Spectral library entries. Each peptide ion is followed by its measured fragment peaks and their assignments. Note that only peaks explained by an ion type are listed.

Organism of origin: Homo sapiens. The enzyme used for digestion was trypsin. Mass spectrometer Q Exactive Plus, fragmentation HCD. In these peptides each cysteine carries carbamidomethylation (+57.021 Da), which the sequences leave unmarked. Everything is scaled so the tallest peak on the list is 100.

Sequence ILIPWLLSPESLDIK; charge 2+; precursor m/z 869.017
129.102 13 y1-H2O
130.086 6 y1-NH3
147.113 13 y1
159.092 7 Imm-W
183.149 11 IP-CO internal
199.180 50 a2
201.123 5 LS internal
211.143 15 IP internal
227.175 100 b2
256.144 41 PW-CO internal
260.196 18 y2
284.139 78 PW internal
397.223 58 IPW internal
510.309 22 LIPW internal
542.242 21 PESLD internal
575.340 8 y5
623.393 7 b5
699.391 8 y12^2+
801.435 50 y7
888.467 45 y8
1001.553 42 y9
1114.636 38 y10
1397.766 29 y12
Est. probability: 99%

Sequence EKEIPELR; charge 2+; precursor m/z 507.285
102.055 14 a1
112.087 3 Imm-R-NH3
158.092 6 y1-NH3
175.119 28 y1
215.139 6 EI-CO internal
227.102 6 PE internal
240.134 39 b2-H2O
243.134 3 EI internal
258.145 15 b2
271.176 3 y2-NH3
288.203 42 y2
369.177 25 b3-H2O
387.187 12 b3
417.245 4 y3
482.262 7 b4-H2O
497.271 10 y4-NH3
498.282 4 prec-H2O^2+
514.298 100 y4
627.382 30 y5
738.415 6 y6-H2O
756.424 51 y6
Est. probability: 99%